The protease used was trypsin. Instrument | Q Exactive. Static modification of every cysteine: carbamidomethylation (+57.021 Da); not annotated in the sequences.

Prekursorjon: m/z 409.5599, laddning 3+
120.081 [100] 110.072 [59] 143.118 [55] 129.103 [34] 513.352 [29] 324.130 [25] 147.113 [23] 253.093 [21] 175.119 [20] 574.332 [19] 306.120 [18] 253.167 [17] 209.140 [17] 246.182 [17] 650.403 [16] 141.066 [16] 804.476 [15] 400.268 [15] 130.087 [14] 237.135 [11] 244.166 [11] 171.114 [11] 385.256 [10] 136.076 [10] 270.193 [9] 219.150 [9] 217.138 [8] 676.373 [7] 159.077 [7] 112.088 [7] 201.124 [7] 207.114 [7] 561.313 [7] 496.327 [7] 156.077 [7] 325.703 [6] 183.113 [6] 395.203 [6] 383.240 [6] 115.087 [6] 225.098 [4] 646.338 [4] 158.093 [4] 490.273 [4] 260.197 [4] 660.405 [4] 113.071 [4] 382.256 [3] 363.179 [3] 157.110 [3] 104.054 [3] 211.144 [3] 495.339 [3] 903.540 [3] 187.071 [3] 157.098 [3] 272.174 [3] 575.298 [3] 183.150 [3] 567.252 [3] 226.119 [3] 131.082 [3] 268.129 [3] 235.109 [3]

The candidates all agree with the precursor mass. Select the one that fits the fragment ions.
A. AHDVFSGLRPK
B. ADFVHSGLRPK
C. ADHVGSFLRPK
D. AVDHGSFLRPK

ADHVGSFLRPK, candidate C. For the b and y ions, the match counts are 7 for A, 5 for B, 9 for C and 7 for D.

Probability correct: 0.99
Assigned peaks: 120.081 is imm(F); 110.072 is imm(H); 129.103 is y1-H2O+; 513.352 is y4+; 324.130 is b3+; 147.113 is y1+; 253.093 is internal DH; 306.120 is b3-H2O+; 209.140 is internal HV-CO; 804.476 is y7+; 400.268 is y3+; 130.087 is y1-NH3+; 237.135 is internal HV; 244.166 is y2+; 270.193 is internal LR; 159.077 is a2+; 112.088 is imm(R-NH3); 207.114 is internal SF-CO; 496.327 is y4-NH3+; 383.240 is y3-NH3+; 225.098 is internal DH-CO; 382.256 is y3-H2O+; 495.339 is y4-H2O+; 903.540 is y8+; 187.071 is b2+; 157.098 is internal VG; 567.252 is b6+; 235.109 is internal SF